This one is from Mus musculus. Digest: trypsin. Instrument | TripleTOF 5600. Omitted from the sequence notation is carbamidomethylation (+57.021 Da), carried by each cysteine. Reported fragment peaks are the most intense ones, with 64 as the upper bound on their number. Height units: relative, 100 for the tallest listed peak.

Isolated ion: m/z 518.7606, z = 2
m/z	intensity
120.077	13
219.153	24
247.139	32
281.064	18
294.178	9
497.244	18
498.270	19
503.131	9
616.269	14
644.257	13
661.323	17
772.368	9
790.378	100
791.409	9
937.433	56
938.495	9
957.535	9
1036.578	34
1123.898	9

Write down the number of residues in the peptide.
It has 8 residues.

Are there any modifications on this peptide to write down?
No.

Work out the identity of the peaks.
294.178  y2 +FK
498.270  y4 +GF
661.323  y5 +Y
790.378  y6 +E
937.433  y7 +F
247.139  b2 +VF
772.368  y6-H2O
219.153  a2
120.077  imm(F)

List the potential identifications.
VFEYGFFK (confidence 99%)

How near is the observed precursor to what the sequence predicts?
The theoretical m/z is 518.7606, which gives an error of +0.1 ppm.

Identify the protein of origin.
Peroxisomal acyl-coenzyme A oxidase 3 (Acox3, Q9EPL9), residues 85 to 92.

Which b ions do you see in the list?
b2.

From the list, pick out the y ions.
y2, y4, y5, y6 and y7.